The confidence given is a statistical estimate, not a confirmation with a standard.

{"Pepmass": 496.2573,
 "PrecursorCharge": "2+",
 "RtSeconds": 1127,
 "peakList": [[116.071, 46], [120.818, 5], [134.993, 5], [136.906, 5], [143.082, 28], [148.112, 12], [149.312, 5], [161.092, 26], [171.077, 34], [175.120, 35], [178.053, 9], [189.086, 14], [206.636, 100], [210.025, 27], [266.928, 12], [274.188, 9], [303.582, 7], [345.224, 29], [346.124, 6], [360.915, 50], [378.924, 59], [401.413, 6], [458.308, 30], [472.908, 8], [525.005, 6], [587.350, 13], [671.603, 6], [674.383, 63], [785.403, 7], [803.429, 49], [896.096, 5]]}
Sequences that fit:
1. STESEIAVR: 0.99
Elemental formula: C40H70N12O17 | Calculated mass: 990.4982 Da | Intensity explained: 44% | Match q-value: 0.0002 | Protein match: Probable ribonuclease FAU-1 (fau-1, Q8U4Q7) | Location: 2-10 | Species: Pyrococcus furiosus | Observed mass: 990.500 Da
Interpreted peaks: {"674.383": "y6", "803.429": "y7", "175.120": "y1", "171.077": "b2-H2O", "458.308": "y4", "345.224": "y3", "161.092": "a2", "189.086": "b2", "587.350": "y5", "274.188": "y2", "785.403": "y7-H2O", "346.124": "internal-ESE"}

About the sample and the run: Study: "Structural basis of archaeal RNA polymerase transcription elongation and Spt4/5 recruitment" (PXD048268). The biological material was derived from Pyrococcus furiosus. His-tag pulldown on MagneHis beads from lysed cells, acetone precipitation, SDS-PAGE with 23 gel slices, in-gel trypsin digestion, C18 nanoLC, Q Exactive HF DDA Top30; Mascot-merged results per lane. Sample conditions: strain: HisOnly; material: His-tag affinity eluate from cell lysate; genotype: plasmid expressing 6xHis-tag only; treatment: pulldown bait: His-tag only (control); time: 12 hours growth; medium: half-strength SME with yeast extract, peptone, pyruvate; setting: 95 °C, anaerobic. The digesting enzyme was trypsin. Instrument: Q Exactive HF.